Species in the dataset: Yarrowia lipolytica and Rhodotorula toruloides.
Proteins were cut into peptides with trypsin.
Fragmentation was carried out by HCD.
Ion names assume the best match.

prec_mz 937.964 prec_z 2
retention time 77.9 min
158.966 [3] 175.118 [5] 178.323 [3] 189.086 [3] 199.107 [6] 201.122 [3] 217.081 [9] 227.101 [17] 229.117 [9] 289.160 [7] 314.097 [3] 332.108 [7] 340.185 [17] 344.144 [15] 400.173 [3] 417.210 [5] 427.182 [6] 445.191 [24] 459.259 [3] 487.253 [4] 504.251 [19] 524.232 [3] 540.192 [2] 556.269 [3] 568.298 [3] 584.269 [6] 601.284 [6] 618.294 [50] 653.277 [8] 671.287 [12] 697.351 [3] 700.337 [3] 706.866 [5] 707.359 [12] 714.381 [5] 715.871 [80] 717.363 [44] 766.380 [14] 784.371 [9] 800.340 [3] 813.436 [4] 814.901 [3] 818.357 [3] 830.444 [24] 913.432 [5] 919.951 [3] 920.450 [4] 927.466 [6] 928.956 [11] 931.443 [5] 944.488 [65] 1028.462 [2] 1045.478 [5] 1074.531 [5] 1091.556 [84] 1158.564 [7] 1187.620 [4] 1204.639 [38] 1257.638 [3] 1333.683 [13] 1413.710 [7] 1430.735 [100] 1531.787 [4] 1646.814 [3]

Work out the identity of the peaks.
y1+ +R 175.118, y2+ +N 289.160, y4+ +SQ 504.251, y5+ +N 618.294, y6+ +V 717.363, y7+ +L 830.444, y8+ +N 944.488, y9+ +F 1091.556, y10+ +L 1204.639, y11+ +E 1333.683, y12+ +P 1430.735, y12++ 715.871, y13+ +T 1531.787, y14+ +D 1646.814, b2+ +ID 229.117, b3+ +D 344.144, b4+ +T 445.191, b6+ +PE 671.287, b7+ +L 784.371, b8+ +F 931.443, b9+ +N 1045.478, b10+ +L 1158.564, b11+ +V 1257.638, y6-NH3+ 700.337, y8-NH3+ 927.466, y9-NH3+ 1074.531, y10-NH3+ 1187.620, y12-NH3+ 1413.710, y12-H2O++ 706.866, y12-NH3++ 707.359, y14-H2O++ 814.901, b4-H2O+ 427.182, b5-H2O+ 524.232, b6-H2O+ 653.277, b8-H2O+ 913.432, b9-NH3+ 1028.462, a2+ 201.122, parent-H2O++ 928.956, internal-DT-CO 189.086, internal-TP 199.107, internal-DT 217.081, internal-PE 227.101, internal-DDT-H2O 314.097, internal-DDT 332.108, internal-PEL 340.185, internal-PELF 487.253, internal-PELFNL 714.381

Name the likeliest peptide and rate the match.
IDDTPELFNLVNSQNR - 99%

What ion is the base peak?
The signal at m/z 1430.735 is annotated y12+: the last 12 residues (PELFNLVNSQNR), charge 1+.

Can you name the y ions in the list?
y1, y2, y4, y5, y6, y7, y8, y9, y10, y11, y12, y13 and y14.

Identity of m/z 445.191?
The annotation at m/z 445.191 is b4+, which stands for the first 4 residues (IDDT), charge 1+.

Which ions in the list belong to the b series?
b2, b3, b4, b6, b7, b8, b9, b10 and b11.